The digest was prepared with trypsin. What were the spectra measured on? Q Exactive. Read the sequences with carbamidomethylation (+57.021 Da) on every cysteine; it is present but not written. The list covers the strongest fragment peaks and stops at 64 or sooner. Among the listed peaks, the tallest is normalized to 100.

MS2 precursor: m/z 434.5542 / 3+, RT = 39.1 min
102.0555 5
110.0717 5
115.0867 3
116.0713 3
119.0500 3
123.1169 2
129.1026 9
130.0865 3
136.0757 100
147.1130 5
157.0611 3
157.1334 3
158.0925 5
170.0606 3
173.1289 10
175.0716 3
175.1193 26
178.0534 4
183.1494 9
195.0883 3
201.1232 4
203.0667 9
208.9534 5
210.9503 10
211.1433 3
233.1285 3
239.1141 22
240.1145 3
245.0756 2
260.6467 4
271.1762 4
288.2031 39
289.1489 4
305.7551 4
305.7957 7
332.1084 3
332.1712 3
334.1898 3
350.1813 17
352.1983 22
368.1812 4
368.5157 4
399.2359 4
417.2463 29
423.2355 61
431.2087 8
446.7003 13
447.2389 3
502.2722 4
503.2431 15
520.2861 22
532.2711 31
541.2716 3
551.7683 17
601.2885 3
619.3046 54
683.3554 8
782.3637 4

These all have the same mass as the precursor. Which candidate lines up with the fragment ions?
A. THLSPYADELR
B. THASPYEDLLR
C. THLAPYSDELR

C, sequence THLAPYSDELR.

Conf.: very strong
Annotated peaks:
imm E 102.06
imm H 110.07
imm Y 136.08
y1-NH3 158.09
int(SD-CO) 175.07
y1 175.12
int(SD) 203.07
b2 239.11
int(DE) 245.08
b5(2+) 260.65
y2-NH3 271.18
y2 288.20
int(SDE) 332.11
b3-H2O 334.19
b3 352.20
y3-H2O 399.24
y3 417.25
b4 423.24
y7-H2O(2+) 431.21
b5-H2O 502.27
b5 520.29
y4 532.27
y5-H2O 601.29
y5 619.30
b6 683.36
y6 782.36